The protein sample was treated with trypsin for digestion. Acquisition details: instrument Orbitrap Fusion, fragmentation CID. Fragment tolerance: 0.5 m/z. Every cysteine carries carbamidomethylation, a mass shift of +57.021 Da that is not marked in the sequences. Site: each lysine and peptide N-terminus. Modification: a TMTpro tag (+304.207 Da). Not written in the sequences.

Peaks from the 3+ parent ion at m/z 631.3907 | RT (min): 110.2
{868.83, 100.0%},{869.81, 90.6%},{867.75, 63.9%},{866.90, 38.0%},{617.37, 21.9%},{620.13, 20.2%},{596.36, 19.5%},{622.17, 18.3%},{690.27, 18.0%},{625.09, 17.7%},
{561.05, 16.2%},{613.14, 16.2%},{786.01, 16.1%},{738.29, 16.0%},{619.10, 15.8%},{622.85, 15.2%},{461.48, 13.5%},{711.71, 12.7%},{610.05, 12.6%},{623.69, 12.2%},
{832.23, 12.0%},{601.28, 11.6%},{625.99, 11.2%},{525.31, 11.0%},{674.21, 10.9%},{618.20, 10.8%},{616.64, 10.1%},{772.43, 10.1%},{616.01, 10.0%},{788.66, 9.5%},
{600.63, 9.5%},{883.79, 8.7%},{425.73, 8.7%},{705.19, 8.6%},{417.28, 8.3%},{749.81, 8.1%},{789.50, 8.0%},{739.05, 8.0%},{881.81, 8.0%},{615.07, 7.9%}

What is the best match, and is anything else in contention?
KLAQALLEQGGR [99%]

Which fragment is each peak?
{"y4": 417.28, "b3++": 461.48, "b4++": 525.31, "b5++": 561.05, "b6++": 617.37, "b7++": 674.21, "y7": 772.43}

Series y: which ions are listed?
y4 and y7.

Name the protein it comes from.
Ankyrin repeat and LEM domain-containing protein 2 (ANKLE2, Q86XL3), residues 105 to 116.

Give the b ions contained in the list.
b3, b4, b5, b6 and b7.

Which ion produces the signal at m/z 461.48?
The peak at m/z 461.48 comes from b3++, that is, the first 3 residues (KLA), charge 2+.